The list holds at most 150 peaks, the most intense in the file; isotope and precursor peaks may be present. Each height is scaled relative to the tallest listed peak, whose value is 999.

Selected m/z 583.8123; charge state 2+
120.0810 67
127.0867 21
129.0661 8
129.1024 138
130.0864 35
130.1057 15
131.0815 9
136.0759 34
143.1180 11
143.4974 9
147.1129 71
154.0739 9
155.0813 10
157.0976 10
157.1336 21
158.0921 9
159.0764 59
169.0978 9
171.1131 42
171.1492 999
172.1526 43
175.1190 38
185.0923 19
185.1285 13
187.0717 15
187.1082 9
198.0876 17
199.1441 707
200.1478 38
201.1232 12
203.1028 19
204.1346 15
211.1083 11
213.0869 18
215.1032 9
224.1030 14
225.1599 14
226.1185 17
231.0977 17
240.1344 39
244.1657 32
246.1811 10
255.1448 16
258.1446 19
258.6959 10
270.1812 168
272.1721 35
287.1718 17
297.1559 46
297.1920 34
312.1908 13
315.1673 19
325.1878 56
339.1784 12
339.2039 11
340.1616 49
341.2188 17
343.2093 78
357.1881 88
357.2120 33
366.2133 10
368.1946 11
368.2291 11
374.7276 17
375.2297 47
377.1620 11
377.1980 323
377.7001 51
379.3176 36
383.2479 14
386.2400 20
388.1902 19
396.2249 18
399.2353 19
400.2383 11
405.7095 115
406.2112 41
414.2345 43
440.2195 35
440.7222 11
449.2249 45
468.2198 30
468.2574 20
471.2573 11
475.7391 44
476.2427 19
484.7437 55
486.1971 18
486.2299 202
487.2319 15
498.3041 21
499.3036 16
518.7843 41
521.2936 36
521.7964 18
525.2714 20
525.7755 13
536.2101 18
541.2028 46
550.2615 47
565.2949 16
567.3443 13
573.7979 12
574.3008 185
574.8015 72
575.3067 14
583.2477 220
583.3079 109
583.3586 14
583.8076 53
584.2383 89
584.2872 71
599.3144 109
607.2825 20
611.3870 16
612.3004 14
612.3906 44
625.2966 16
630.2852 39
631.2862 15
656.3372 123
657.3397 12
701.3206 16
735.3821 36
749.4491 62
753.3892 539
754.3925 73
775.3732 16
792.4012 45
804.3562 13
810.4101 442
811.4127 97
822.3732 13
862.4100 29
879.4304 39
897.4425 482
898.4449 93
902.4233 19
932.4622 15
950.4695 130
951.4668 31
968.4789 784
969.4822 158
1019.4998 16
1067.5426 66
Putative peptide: VVASGPGLEH(+15.99)GK, high
Chemical formula: C50H83N15O17 | Error: +0.8 ppm | Explained intensity: 76% | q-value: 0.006 | Measured neutral mass: 1165.610 Da
Assignments: 127.0867: internal-GP-28, 129.1024: y1-18, 130.0864: y1-17, 130.1057: y1-18 iso1, 131.0815: internal-AS-28, 143.1180: internal-VA-28, 147.1129: y1, 155.0813: internal-GP, 159.0764: internal-AS, 171.1131: internal-VA, 171.1492: a2, 172.1526: a2 iso1, 187.1082: y2-17, 199.1441: b2, 200.1478: b2 iso1, 204.1346: y2, 240.1344: internal-VAS-18, 258.1446: internal-VAS, 270.1812: b3, 315.1673: internal-VASG, 325.1878: internal-GPGL, 339.1784: y3-18, 339.2039: b4-18, 340.1616: y3-17, 357.1881: y3, 357.2120: b4, 368.1946: y7-18^2, 377.1980: y7^2, 377.7001: y7^2 iso1, 386.2400: a5, 396.2249: b5-18, 405.7095: y8^2, 406.2112: y8^2 iso1, 414.2345: b5, 440.2195: y9-18^2, 440.7222: y9-18^2 iso1, 449.2249: y9^2, 468.2198: y4-18, 475.7391: y10-18^2, 476.2427: y10-18^2 iso1, 484.7437: y10^2, 486.2299: y4, 487.2319: y4 iso1, 525.2714: y11-18^2, 525.7755: y11-18^2 iso1, 550.2615: internal-PGLEH(+15.99), 583.8076: parent^2, 599.3144: y5, 607.2825: internal-PGLEH(+15.99)G, 656.3372: y6, 657.3397: y6 iso1, 735.3821: y7-18, 753.3892: y7, 754.3925: y7 iso1, 792.4012: y8-18, 810.4101: y8, 811.4127: y8 iso1, 879.4304: y9-18, 897.4425: y9, 898.4449: y9 iso1, 950.4695: y10-18, 951.4668: y10-18 iso1, 968.4789: y10, 969.4822: y10 iso1, 1067.5426: y11

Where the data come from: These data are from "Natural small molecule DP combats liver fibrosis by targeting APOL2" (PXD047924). The sample material stems from Homo sapiens. Conditions of this sample: strain: LX-2; material: hepatic stellate cell lysate (in vitro labeling); comparison: 10 µM DP-PT probe versus no-probe control. Proteolytic enzyme: trypsin. Precursors were fragmented using HCD; instrument: Q Exactive.